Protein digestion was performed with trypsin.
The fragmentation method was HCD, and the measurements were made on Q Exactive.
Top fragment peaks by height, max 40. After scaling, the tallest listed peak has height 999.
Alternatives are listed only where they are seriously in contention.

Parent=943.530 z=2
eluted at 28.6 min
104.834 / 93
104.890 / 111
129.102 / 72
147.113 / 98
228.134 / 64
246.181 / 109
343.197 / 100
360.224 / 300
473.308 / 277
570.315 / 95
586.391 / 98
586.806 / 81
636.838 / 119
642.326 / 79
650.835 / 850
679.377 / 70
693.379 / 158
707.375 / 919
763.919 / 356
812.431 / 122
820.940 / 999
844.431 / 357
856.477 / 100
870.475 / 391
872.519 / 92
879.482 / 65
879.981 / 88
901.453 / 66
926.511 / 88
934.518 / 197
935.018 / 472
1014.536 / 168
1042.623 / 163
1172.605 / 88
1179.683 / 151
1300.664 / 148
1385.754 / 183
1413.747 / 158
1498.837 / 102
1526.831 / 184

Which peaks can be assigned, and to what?
| m/z | ion |
|---|---|
| 129.102 | y1-H2O |
| 147.113 | y1 |
| 228.134 | LN internal |
| 246.181 | y2 |
| 343.197 | y3-NH3 |
| 360.224 | y3 |
| 473.308 | y4 |
| 570.315 | b4 |
| 586.391 | y5 |
| 586.806 | b10++ |
| 642.326 | b11-NH3++ |
| 650.835 | b11++ |
| 679.377 | a5 |
| 707.375 | b5 |
| 763.919 | b13++ |
| 812.431 | b14-NH3++ |
| 820.940 | b14++ |
| 844.431 | b6 |
| 870.475 | b15++ |
| 872.519 | y8 |
| 901.453 | b7 |
| 934.518 | parent-H2O++ |
| 935.018 | parent-NH3++ |
| 1014.536 | b8 |
| 1042.623 | y10 |
| 1172.605 | b10 |
| 1179.683 | y11 |
| 1300.664 | b11 |
| 1385.754 | a12 |
| 1413.747 | b12 |
| 1498.837 | a13 |
| 1526.831 | b13 |

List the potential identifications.
LRNWHHGLSAQILNVK
Certainty: 99%

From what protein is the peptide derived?
Isoform 4 of LIM domain-binding protein 3 (LDB3, O75112-4), residues 382 to 397.

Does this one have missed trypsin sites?
Cleavage did not occur after R2; the total is 1.

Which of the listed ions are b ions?
b4, b5, b6, b7, b8, b10, b11, b12, b13, b14 and b15.